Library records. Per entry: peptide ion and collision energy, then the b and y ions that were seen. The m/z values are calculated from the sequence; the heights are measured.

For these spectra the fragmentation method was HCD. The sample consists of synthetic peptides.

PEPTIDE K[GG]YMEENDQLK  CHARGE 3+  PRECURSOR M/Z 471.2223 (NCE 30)
617.325 = 100 y5
136.074 = 96 imm Y
406.208 = 96 b2
537.249 = 89 b3
746.368 = 68 y6
875.411 = 62 y7
503.282 = 57 y4
147.113 = 46 y1
666.292 = 44 b4
260.197 = 32 y2
388.255 = 24 y3
795.334 = 13 b5
1006.451 = 7 y8
503.729 = 3 y8++
512.706 = 3 b7++
309.166 = 2 y5++
1024.404 = 2 b7

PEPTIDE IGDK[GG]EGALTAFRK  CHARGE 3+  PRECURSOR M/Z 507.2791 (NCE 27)
703.873 = 100 y12++
622.367 = 81 y5
785.379 = 50 b7
521.319 = 38 y4
311.687 = 22 y5++
675.362 = 22 y11++
450.282 = 16 y3
735.451 = 16 y6
368.229 = 14 y6++
898.463 = 12 b8
617.849 = 11 y10++
500.259 = 7 b9++
171.113 = 6 b2
432.259 = 6 y8++
657.320 = 6 b5
714.342 = 6 b6
261.163 = 5 y4++
863.510 = 5 y8
496.780 = 4 y9++
147.113 = 3 y1
286.140 = 3 b3
449.735 = 3 b8++
992.552 = 3 y9
329.164 = 2 b5++
403.748 = 2 y7++
528.278 = 2 b4
303.214 = 1 y2
357.674 = 1 b6++
687.362 = 1 b12++

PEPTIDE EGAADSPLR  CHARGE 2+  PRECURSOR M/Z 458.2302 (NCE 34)
472.288 = 100 y4
587.315 = 77 y5
658.352 = 37 y6
385.256 = 36 y3
187.071 = 20 b2
175.119 = 19 y1
729.389 = 12 y7
258.108 = 11 b3
786.410 = 9 y8
288.203 = 4 y2
236.648 = 2 y4++

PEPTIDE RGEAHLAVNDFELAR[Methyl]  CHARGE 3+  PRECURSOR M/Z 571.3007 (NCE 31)
368.198 = 100 b7++
276.138 = 89 b5++
332.680 = 76 b6++
551.268 = 74 b5
878.437 = 56 y7
977.505 = 31 y8
1048.542 = 29 y9
649.367 = 28 y5
764.394 = 23 y6
532.268 = 19 b10++
414.210 = 16 b4
417.733 = 15 b8++
502.298 = 14 y4
189.135 = 11 y1
373.256 = 11 y3
735.390 = 11 b7
664.353 = 9 b6
474.754 = 8 b9++
260.172 = 4 y2
343.172 = 4 b3
670.323 = 4 b12++
834.458 = 4 b8
1161.626 = 4 y10
685.365 = 3 y12++
605.802 = 2 b11++

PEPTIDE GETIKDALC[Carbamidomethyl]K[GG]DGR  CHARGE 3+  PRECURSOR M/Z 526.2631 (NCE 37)
749.336 = 100 y5
232.140 = 86 y2
589.305 = 75 y4
347.167 = 59 y3
1048.484 = 55 y8
187.071 = 46 b2
588.793 = 39 y9++
715.362 = 34 b7
933.457 = 28 y7
288.119 = 20 b3
1176.579 = 19 y9
175.119 = 17 y1
644.325 = 16 b6
645.335 = 16 y10++
862.420 = 16 y6
375.172 = 11 y5++
529.298 = 11 b5
828.446 = 8 b8

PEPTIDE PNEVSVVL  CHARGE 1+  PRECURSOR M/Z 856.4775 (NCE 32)
341.146 = 100 b3
440.214 = 51 b4
212.103 = 29 b2
527.246 = 24 b5
626.314 = 15 b6
725.383 = 5 b7
231.170 = 2 y2

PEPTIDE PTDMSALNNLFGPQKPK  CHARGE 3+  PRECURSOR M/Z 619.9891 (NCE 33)
801.462 = 100 y7
654.393 = 91 y6
244.166 = 61 y2
603.244 = 39 b6
314.135 = 38 b3
597.372 = 31 y5
372.261 = 25 y3
830.371 = 25 b8
944.414 = 25 b9
147.113 = 20 y1
716.328 = 19 b7
199.108 = 18 b2
401.235 = 17 y7++
914.546 = 15 y8
299.190 = 13 y5++
327.700 = 13 y6++
445.175 = 13 b4
1028.589 = 12 y9
1142.632 = 12 y10
707.396 = 11 y13++
880.954 = 11 y16++
532.207 = 10 b5
772.916 = 6 y14++
628.362 = 5 y11++
663.880 = 5 y12++
1057.498 = 5 b10
1255.716 = 5 y11
571.819 = 4 y10++
457.777 = 3 y8++
500.319 = 3 y4
514.798 = 3 y9++